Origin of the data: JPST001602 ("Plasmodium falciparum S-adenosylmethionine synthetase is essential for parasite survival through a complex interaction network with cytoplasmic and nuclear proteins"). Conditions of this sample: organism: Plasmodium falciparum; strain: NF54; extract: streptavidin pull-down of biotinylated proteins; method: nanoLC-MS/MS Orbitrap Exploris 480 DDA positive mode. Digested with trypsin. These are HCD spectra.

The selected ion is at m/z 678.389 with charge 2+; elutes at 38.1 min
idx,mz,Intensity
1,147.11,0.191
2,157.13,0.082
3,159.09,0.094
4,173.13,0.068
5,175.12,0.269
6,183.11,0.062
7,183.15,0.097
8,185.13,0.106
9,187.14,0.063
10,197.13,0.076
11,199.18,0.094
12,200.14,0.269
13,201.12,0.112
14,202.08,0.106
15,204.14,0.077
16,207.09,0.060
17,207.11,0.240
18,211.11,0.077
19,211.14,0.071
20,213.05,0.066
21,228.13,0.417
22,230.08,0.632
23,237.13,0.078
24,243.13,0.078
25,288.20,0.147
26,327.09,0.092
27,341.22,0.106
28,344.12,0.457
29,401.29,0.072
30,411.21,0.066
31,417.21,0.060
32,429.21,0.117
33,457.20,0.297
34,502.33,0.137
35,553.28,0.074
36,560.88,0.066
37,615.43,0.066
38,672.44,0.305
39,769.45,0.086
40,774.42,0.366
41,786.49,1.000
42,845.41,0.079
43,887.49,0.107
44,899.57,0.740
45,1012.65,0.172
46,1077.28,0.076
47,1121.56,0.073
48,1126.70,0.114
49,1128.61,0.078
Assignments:
* 175.12 = y1
* 200.14 = NL-CO internal
* 202.08 = a2
* 213.05 = b2-NH3
* 228.13 = NL internal
* 230.08 = b2
* 288.20 = y2
* 327.09 = b3-NH3
* 341.22 = NLI internal
* 344.12 = b3
* 401.29 = y3
* 429.21 = a4
* 457.20 = b4
* 502.33 = y4
* 615.43 = y5
* 672.44 = y6
* 769.45 = y7-NH3
* 786.49 = y7
* 899.57 = y8
* 1012.65 = y9
* 1126.70 = y10
Assignment: NDNLINGLTLLR [99%]
Modified residues: none
Matched intensity: 67%
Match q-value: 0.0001
Residues whose order the peaks leave open: N1-D2